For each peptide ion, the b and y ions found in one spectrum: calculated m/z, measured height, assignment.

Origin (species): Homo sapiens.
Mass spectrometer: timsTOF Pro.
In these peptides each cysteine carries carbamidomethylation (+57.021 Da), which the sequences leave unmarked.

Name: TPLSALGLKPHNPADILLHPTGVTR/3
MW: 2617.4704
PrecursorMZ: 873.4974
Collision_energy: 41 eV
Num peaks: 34
312.192 70 b_3
384.212 88 y_7(2+)
399.224 34 b_4
440.754 57 y_8(2+)
470.261 29 b_5
553.838 80 y_10(2+)
583.345 58 b_6
615.354 68 b_12(2+)
630.357 98 y_6
640.366 40 b_7
663.880 100 b_13(2+)
695.396 65 y_13(2+)
752.418 55 y_14(2+)
753.451 93 b_8
756.912 42 b_15(2+)
767.416 35 y_7
813.454 54 b_16(2+)
869.473 52 y_16(2+)
869.996 66 b_17(2+)
880.500 66 y_8
881.545 35 b_9
926.538 53 b_18(2+)
933.521 59 y_17(2+)
993.584 94 y_9
995.068 53 b_19(2+)
1018.574 53 y_19(2+)
1075.116 50 y_20(2+)
1106.668 35 y_10
1110.634 15 y_21(2+)
1154.150 58 y_22(2+)
1210.692 39 y_23(2+)
1221.695 35 y_11
1229.700 14 b_12
1389.785 32 y_13

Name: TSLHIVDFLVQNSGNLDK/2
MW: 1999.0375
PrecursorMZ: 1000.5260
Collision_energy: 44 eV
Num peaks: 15
375.224 40 y_3
439.230 80 b_4
546.288 65 y_5
552.314 91 b_5
633.320 33 y_6
651.382 94 b_6
747.363 63 y_7
766.409 97 b_7
875.422 100 y_8
913.478 43 b_8
1026.562 53 b_9
1234.643 61 y_11
1349.670 96 y_12
1448.738 39 y_13
1625.828 65 b_15

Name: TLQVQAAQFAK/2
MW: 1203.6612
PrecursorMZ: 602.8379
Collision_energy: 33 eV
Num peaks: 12
215.139 58 b_2
343.198 63 b_3
365.218 40 y_3
493.277 33 y_4
564.314 94 y_5
635.351 79 y_6
641.362 6 b_6
712.399 30 b_7
763.410 98 y_7
862.478 100 y_8
987.526 32 b_9
990.537 80 y_9

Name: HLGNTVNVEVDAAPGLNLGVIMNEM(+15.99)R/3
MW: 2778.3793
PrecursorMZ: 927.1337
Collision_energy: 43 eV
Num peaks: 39
311.669 74 b_6(2+)
322.154 62 y_2
482.746 50 b_9(2+)
483.231 67 y_8(2+)
523.262 58 b_5
532.280 54 b_10(2+)
565.240 26 y_4
589.794 73 b_11(2+)
622.331 69 b_6
625.312 47 b_12(2+)
660.831 74 b_13(2+)
696.280 54 y_5
730.373 100 y_13(2+)
736.374 37 b_7
737.868 38 b_15(2+)
765.892 78 y_14(2+)
809.364 58 y_6
835.442 58 b_8
907.973 73 b_18(2+)
908.433 5 y_7
908.458 51 y_17(2+)
936.484 74 b_19(2+)
964.485 81 b_9
965.454 78 y_8
986.018 47 b_20(2+)
1063.553 60 b_10
1078.538 51 y_9
1079.535 53 y_20(2+)
1178.580 27 b_11
1179.593 45 y_22(2+)
1192.581 25 y_10
1249.617 38 b_12
1305.665 6 y_11
1320.654 41 b_13
1321.667 20 y_25(2+)
1362.687 29 y_12
1459.740 6 y_13
1474.729 28 b_15
1530.777 20 y_14

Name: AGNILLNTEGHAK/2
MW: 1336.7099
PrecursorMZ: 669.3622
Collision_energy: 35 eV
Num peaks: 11
243.109 40 b_3
355.209 28 y_3
356.193 23 b_4
469.277 18 b_5
582.361 23 b_6
642.321 35 y_6
756.363 100 y_7
869.448 28 y_8
982.532 27 y_9
983.516 28 b_10
1191.612 20 b_12

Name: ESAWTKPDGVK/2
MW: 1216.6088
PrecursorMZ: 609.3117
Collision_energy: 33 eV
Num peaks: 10
288.119 70 b_3
303.203 100 y_3
515.282 88 y_5
575.246 23 b_5
643.377 51 y_6
744.425 33 y_7
915.421 97 b_8
930.504 67 y_8
972.442 55 b_9
1001.541 41 y_9

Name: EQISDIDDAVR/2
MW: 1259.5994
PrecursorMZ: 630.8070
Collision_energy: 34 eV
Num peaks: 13
258.108 5 b_2
274.187 6 y_2
345.224 6 y_3
371.193 7 b_3
458.225 1 b_4
460.251 18 y_4
573.251 4 b_5
575.278 43 y_5
688.362 32 y_6
803.389 48 y_7
890.421 100 y_8
987.427 4 b_9
1003.505 88 y_9

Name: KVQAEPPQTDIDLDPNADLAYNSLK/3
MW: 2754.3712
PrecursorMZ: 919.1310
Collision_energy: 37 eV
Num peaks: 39
347.229 38 y_3
356.229 38 b_3
427.266 43 b_4
461.272 27 y_4
490.264 46 b_9(2+)
547.777 61 b_10(2+)
556.309 69 b_5
603.312 100 y_11(2+)
604.320 60 b_11(2+)
624.335 54 y_5
653.362 21 b_6
660.825 59 y_12(2+)
661.833 53 b_12(2+)
695.372 42 y_6
717.367 60 y_13(2+)
718.375 42 b_13(2+)
750.414 33 b_7
775.888 54 b_14(2+)
808.456 46 y_7
831.423 28 y_15(2+)
878.473 53 b_8
881.436 37 b_16(2+)
916.955 4 b_17(2+)
923.483 9 y_8
979.521 4 b_9
994.520 57 y_9
1031.010 59 b_19(2+)
1066.529 23 b_20(2+)
1094.548 28 b_10
1100.542 38 y_20(2+)
1108.563 48 y_10
1148.061 50 b_21(2+)
1200.582 32 y_22(2+)
1205.616 38 y_11
1207.632 38 b_11
1320.643 22 y_12
1322.659 31 b_12
1435.743 9 b_13
1550.770 12 b_14

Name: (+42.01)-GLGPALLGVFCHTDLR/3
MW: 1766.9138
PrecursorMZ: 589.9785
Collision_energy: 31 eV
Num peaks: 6
504.278 62 y_4
641.337 100 y_5
683.353 90 b_13(2+)
749.895 91 y_13(2+)
778.406 96 y_14(2+)
834.948 72 y_15(2+)

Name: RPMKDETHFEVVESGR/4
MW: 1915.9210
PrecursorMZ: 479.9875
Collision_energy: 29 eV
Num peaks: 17
319.172 64 y_3
385.202 34 b_3
448.215 76 y_4
498.240 90 b_8(2+)
513.297 50 b_4
547.283 35 y_5
571.774 63 b_9(2+)
628.324 100 b_5
636.296 51 b_10(2+)
646.352 56 y_6
685.830 42 b_11(2+)
757.366 34 b_6
775.394 66 y_7
858.414 33 b_7
922.463 38 y_8
995.473 58 b_8
1059.522 48 y_9